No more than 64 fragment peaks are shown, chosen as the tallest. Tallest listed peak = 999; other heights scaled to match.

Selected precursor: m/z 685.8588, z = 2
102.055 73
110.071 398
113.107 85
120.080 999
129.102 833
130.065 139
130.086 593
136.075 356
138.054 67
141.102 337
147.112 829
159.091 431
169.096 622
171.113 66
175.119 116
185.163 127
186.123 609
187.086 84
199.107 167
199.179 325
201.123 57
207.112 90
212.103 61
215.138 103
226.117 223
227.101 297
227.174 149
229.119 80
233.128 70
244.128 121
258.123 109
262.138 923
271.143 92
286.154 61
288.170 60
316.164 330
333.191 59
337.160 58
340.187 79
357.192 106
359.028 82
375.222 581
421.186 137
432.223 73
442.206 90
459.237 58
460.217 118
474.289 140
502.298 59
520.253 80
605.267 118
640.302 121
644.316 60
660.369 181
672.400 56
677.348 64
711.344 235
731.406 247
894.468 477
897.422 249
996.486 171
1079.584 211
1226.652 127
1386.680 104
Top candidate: GSFK[Carbamidomethyl]YAWVLDK 90%
Modified residues: carbamidomethylation on K4
Molecular formula: C66H95N15O17
Calculated monoisotopic mass: 1369.7030 Da
Precursor error: +0.0 ppm
Share of listed intensity explained: 62%
Backbone bonds with an ion: 9 of 10
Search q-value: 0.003
Source protein: Elongation factor 1-alpha (DASC09_009800, A0AAV5QFD5)
Residues: 52-62
Neutral mass: 1369.703 Da
Residues the ladder does not order: G1-S2
Fragment annotation: imm. F 120.080; y(2) 262.138; y(1)-H2O 129.102; y(1) 147.112; y(1)-NH3 130.086; y(3) 375.222; y(7) 894.468; imm. W 159.091; imm. Y 136.075; b(7) 897.422; y(6) 731.406; b(6) 711.344; y(8) 1079.584; y(5) 660.369; b(8) 996.486; y(4) 474.289; int. YAW 421.186; y(9) 1226.652; y(2)-H2O 244.128; b(5) 640.302; b(4)-NH3 460.217; int. AW 258.123; int. AWV 357.192; int. YAWV 520.253; int. LD 229.119; precursor-NH3++ 677.348; int. WV 286.154; int. FK[Carbamidomethyl] 333.191; b(4)-H2O 459.237; int. LD-CO 201.123

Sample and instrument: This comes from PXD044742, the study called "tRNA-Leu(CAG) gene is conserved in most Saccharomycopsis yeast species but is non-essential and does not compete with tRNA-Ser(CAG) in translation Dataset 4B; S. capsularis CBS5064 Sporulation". Sample from Saccharomycopsis capsularis. Sample details: strain: CBS 5064; material: cells; treatment: sporulation conditions; medium: YM agar; time: 24 days at 25 °C. Enzyme used for proteolysis: trypsin. Measurements were performed with Q Exactive as the instrument. These are deconvoluted peaks, so an ion of higher charge, the precursor included, can appear at its 1+ m/z.